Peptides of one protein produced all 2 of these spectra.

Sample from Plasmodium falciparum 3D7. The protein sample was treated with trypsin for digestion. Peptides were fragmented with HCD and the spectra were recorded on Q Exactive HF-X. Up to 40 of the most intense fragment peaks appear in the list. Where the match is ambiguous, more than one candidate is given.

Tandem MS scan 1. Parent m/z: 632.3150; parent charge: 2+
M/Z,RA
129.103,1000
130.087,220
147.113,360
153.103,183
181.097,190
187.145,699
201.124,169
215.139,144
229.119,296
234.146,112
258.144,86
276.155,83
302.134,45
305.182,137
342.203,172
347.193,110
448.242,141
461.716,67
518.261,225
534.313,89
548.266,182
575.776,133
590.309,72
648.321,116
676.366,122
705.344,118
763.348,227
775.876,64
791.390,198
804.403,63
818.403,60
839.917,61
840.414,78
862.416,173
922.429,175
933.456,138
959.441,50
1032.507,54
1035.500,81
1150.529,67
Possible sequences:
1. IDLMDKGADASK (prob. 0.99)
Assigned peaks: y1-H2O = 129.103, y1 = 147.113, b2 = 229.119, y10^2+ = 518.261, y1-NH3 = 130.087, y8 = 791.390, y6 = 548.266, y9 = 922.429, b3 = 342.203, a2 = 201.124, y3 = 305.182, y11^2+ = 575.776, y7 = 676.366, y2 = 234.146, y10 = 1035.500, y9^2+ = 461.716, y11 = 1150.529, b9 = 959.441

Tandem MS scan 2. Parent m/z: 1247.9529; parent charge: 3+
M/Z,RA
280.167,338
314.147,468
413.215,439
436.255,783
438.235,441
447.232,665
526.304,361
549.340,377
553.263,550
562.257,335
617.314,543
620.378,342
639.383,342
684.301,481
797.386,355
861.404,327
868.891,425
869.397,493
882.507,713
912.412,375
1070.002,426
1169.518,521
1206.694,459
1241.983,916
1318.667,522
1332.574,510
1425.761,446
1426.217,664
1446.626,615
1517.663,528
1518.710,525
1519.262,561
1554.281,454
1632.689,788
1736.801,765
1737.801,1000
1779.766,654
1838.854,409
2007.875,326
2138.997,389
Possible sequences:
1. ANQVLLKDPNITSINLDLFDANYEQDLMDYQK (prob. 0.99)
Assigned peaks: y13 = 1632.689, b8 = 882.507, y14 = 1779.766, y11 = 1446.626, y4 = 553.263, y12 = 1517.663, y9 = 1169.518, y10 = 1332.574, y5 = 684.301, b3 = 314.147, b11 = 1206.694, y3 = 438.235, b4 = 413.215, y7 = 912.412, b5 = 526.304, y6 = 797.386, b6 = 639.383, y16 = 2007.875

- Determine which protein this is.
  Dynamin-like protein (PF3D7_1145400, Q8IHR4).

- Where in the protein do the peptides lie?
  IDLMDKGADASK (213-224), ANQVLLKDPNITSINLDLFDANYEQDLMDYQK (699-730).

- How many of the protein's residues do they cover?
  44 of 837 residues, which is 5%.